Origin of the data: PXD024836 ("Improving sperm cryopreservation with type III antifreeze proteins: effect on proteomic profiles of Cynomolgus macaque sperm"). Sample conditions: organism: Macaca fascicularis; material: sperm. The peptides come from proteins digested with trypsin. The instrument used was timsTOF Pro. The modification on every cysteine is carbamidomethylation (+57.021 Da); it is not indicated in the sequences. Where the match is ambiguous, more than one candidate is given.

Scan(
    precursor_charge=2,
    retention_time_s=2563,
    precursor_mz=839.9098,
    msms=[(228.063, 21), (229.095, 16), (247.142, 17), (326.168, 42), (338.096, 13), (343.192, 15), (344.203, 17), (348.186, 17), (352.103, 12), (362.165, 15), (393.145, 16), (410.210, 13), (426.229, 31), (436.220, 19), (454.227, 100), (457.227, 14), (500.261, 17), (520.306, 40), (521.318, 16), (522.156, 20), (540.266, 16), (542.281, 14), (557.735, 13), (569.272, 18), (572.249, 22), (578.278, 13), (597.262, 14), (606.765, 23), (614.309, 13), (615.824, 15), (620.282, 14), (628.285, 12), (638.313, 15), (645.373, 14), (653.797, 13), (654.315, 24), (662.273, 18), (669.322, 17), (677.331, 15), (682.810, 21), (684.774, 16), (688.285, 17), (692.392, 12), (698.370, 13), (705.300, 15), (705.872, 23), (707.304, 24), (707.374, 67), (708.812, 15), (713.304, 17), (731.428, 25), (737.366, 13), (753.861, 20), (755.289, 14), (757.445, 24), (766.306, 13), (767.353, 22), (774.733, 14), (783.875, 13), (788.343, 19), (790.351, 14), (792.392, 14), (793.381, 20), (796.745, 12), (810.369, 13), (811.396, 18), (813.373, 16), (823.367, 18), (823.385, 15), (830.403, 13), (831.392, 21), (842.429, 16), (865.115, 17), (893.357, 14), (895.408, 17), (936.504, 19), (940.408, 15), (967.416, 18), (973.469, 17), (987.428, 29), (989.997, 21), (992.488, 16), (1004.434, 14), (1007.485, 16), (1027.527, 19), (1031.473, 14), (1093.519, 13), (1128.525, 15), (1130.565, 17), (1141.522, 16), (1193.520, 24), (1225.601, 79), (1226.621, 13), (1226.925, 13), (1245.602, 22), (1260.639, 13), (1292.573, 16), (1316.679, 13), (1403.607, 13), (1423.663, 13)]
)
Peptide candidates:
1. PLDQPSSFDATPYIK: more likely than not, 65%
Precursor neutral mass: 1677.805 Da
Assigned peaks:
| m/z | ion |
|---|---|
| 520.306 | y4 |
| 692.392 | y6 |
| 1225.601 | y11 |
| 677.331 | y12 2+ |
| 326.168 | b3 |
| 454.227 | b4 |
| 638.313 | b6 |
| 987.428 | b9 |
| 436.220 | b4-H2O |
| 426.229 | a4 |
| 831.392 | prec-NH3 2+ |
| 362.165 | internal TPY |